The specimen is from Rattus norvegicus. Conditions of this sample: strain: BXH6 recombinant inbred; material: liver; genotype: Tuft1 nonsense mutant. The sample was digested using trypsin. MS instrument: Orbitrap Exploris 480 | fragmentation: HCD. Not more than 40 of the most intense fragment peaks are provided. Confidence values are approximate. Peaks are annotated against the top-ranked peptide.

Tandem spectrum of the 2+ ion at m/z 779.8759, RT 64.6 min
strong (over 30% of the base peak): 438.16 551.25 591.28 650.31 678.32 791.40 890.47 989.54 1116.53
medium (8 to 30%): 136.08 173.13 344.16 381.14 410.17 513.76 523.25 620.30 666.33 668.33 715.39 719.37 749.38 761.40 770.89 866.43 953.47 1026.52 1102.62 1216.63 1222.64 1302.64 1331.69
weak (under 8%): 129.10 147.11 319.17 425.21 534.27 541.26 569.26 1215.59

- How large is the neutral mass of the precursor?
  1557.737 Da = 2 × (m/z − 1.00728).

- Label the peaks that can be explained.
    319.17 y3 +GSR
  620.30 y6 +ATE
  719.37 y7 +V
  866.43 y8 +F
  953.47 y9 +S
  1116.53 y10 +Y
  1215.59 y11 +V
  1302.64 y12 +S
  344.16 b4
  425.21 b5-H2O
  136.08 imm Y

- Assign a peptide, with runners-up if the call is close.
  AGQSVYSFVATEGSR
Chance of being right: 0.99
Likely interfering peptide: EPDGGLVVLSGGGTSGR (2+, m/z 779.40): y6 534.27, b6 569.26, y7 591.28, b7 668.33, y8 678.32, y9 791.40, y10 890.47, y11 989.54, y12 1102.62, y15 1331.69